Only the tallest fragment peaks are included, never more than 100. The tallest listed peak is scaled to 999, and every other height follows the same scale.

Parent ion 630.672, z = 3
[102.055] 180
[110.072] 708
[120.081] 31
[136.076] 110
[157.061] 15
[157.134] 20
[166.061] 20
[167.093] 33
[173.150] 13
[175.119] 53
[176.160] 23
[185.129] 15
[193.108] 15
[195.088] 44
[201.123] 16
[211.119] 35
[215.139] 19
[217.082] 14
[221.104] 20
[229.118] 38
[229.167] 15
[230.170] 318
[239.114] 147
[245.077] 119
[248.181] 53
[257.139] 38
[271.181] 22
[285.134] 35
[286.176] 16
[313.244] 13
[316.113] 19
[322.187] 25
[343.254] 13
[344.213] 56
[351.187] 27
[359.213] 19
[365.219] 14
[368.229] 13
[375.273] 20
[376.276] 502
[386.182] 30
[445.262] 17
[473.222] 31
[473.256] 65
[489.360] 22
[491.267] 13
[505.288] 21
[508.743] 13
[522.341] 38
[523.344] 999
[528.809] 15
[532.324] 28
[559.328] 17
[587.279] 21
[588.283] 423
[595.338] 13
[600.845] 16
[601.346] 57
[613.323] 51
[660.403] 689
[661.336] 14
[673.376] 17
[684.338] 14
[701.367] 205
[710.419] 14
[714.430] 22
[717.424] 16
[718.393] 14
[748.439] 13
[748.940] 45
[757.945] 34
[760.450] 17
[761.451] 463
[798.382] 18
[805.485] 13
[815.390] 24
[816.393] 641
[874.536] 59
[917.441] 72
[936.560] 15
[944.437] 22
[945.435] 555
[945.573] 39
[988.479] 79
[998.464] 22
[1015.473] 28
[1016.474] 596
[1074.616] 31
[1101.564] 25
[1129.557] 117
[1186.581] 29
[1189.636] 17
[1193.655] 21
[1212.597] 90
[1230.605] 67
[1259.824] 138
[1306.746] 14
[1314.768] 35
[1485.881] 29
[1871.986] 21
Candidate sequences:
* (tmt)-NEDIDEAITHFK(tmt) | very strong, 99%
Monoisotopic mass: 1888.9936 Da
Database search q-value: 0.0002
Residues whose order the peaks leave open: none
Fragment annotation:
y1+	376.276
y2+	523.344
y3+	660.403
y4+	761.451
y5+	874.536
y6+	945.573
y7+	1074.616
y8+	1189.636
b1+	344.213
b2+	473.256
b3+	588.283
b4+	701.367
b5+	816.393
b6+	945.435
b7+	1016.474
b8+	1129.557
b9+	1230.605
b10++	684.338
y7-H2O++	528.809
b5-H2O+	798.382
b7-H2O+	998.464
b9-H2O+	1212.597
a2+	445.262
a4+	673.376
a6+	917.441
a7+	988.479
a8+	1101.564
int AI-CO	157.134
int AI	185.129
int DI-CO	201.123
int TH-CO	211.119
int IT	215.139
int ED-CO	217.082
int TH-H2O	221.104
int DI	229.118
int TH	239.114
int ED	245.077
int HF-CO	257.139
int HF	285.134
int AIT	286.176
int DEA	316.113
int THF	386.182
immonium E	102.055
immonium H	110.072
immonium F	120.081
whole tag	230.170

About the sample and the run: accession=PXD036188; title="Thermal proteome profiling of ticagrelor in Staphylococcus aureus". Species sampled: Staphylococcus aureus. Sample details: tmt mix: ticagrelor doses and temperatures (2D thermal proteome profiling). The proteins had been digested by trypsin. Which instrument? Q Exactive.